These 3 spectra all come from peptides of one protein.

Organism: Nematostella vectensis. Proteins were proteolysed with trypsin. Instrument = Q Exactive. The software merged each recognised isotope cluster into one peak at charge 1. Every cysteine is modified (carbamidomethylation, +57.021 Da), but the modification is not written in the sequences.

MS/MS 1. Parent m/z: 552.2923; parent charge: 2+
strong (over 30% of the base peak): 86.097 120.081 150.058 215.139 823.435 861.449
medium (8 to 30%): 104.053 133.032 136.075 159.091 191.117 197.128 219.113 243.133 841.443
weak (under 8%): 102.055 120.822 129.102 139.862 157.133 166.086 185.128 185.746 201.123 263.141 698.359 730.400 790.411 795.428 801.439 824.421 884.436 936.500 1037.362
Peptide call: ELALREELM
Confidence: 98%
Peak labels:
* 86.097 = imm(L/I)
* 102.055 = a1
* 104.053 = imm(M)
* 150.058 = y1
* 157.133 = internal LA-CO
* 185.128 = internal LA
* 215.139 = a2
* 243.133 = b2
* 263.141 = y2
* 790.411 = y6
* 823.435 = b7-H2O
* 824.421 = b7-NH3
* 841.443 = b7
* 861.449 = y7

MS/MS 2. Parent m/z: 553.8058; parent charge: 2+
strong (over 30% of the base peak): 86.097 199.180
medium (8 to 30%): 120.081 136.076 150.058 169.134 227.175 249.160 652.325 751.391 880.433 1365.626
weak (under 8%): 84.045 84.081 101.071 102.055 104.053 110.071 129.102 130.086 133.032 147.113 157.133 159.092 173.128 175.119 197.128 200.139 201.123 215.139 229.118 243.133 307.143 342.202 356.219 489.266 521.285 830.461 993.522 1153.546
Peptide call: ILEVMQFAR
Confidence: 99%
Peak labels:
* 84.045 = imm(E-H2O)
* 86.097 = imm(L/I)
* 101.071 = imm(Q)
* 102.055 = imm(E)
* 104.053 = imm(M)
* 120.081 = imm(F)
* 175.119 = y1
* 199.180 = a2
* 201.123 = internal EV-CO
* 215.139 = internal LE-CO
* 227.175 = b2
* 229.118 = internal EV
* 243.133 = internal LE
* 342.202 = internal LEV
* 356.219 = b3
* 521.285 = y4
* 652.325 = y5
* 751.391 = y6
* 880.433 = y7
* 993.522 = y8

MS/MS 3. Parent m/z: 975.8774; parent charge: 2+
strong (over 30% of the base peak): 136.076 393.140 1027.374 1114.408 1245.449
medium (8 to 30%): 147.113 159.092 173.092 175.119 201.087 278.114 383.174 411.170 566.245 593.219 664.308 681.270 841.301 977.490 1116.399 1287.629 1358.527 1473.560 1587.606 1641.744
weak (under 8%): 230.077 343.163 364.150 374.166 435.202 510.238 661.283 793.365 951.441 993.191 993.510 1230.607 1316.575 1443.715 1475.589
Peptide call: AEYNDIMSWCDMMER
Confidence: 99%
Peak labels:
* 136.076 = imm(Y)
* 159.092 = imm(W)
* 173.092 = a2
* 175.119 = y1
* 201.087 = b2
* 230.077 = internal ND
* 278.114 = internal YN
* 343.163 = internal NDI
* 364.150 = b3
* 393.140 = internal YND
* 435.202 = y3
* 566.245 = y4
* 593.219 = b5
* 681.270 = y5
* 841.301 = y6
* 1027.374 = y7
* 1114.408 = y8
* 1245.449 = y9
* 1358.527 = y10
* 1473.560 = y11
* 1587.606 = y12

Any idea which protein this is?
Spectrin beta chain (NEMVEDRAFT_v1g165235, A7S1C0).